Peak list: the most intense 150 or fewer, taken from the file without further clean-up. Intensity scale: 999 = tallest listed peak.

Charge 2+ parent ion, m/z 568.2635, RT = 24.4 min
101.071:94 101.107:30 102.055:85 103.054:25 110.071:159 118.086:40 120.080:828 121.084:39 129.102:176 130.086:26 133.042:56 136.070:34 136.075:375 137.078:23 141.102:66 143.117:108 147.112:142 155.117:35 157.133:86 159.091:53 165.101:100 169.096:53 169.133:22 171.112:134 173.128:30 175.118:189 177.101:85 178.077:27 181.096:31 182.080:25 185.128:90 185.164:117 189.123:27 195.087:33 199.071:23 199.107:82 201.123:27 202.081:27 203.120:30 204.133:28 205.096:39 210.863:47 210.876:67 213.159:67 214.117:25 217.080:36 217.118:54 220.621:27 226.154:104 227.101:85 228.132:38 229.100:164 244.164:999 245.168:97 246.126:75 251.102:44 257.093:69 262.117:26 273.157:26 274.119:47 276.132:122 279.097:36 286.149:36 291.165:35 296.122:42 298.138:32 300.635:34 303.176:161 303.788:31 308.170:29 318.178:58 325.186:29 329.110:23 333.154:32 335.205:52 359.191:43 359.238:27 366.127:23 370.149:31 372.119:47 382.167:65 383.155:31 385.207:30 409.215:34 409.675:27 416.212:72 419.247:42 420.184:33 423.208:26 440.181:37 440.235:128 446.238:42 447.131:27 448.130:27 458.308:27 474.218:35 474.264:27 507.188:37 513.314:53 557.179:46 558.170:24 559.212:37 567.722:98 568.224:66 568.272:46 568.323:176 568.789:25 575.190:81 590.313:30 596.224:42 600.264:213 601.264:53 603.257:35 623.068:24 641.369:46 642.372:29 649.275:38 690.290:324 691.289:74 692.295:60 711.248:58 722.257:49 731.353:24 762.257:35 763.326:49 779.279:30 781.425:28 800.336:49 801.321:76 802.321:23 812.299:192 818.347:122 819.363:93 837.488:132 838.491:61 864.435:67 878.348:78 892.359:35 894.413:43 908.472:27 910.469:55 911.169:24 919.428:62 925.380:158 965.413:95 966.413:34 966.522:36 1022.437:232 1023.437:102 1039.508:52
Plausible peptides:
#1 LGFQSEDDPK 0.99
Mass error: -6.0 ppm; Bonds covered: 9 of 9; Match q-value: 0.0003; Protein: Actin-like (LOC116303049, A0A6P8IPH7); Position in protein: 15-24; Neutral mass: 1134.512 Da; Residues whose order the peaks leave open: none
Peak assignments: 101.07 [Imm-Q], 101.11 [Imm-K], 102.06 [Imm-E], 120.08 [Imm-F], 121.08 [Imm-F isotope], 129.10 [y1-H2O], 130.09 [y1-NH3], 143.12 [a2], 147.11 [y1], 171.11 [b2], 226.15 [y2-H2O], 244.16 [y2], 245.17 [y2 isotope], 318.18 [b3], 333.15 [int(GFQ)], 359.19 [y3], 409.68 [y7(2+)], 420.18 [int(GFQS)], 446.24 [b4], 447.13 [int(SEDD)], 474.22 [y4], 603.26 [y5], 690.29 [y6], 691.29 [y6 isotope], 692.30 [y6 2nd isotope], 800.34 [y7-H2O], 801.32 [y7-NH3], 802.32 [y7-NH3 isotope], 818.35 [y7], 892.36 [b8], 965.41 [y8], 966.41 [y8 isotope], 1022.44 [y9], 1023.44 [y9 isotope]

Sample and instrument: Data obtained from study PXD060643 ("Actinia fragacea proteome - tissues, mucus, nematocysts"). The biological source of the sample is Actinia fragacea. The proteins underwent trypsin digestion. Acquired on Q Exactive HF with HCD.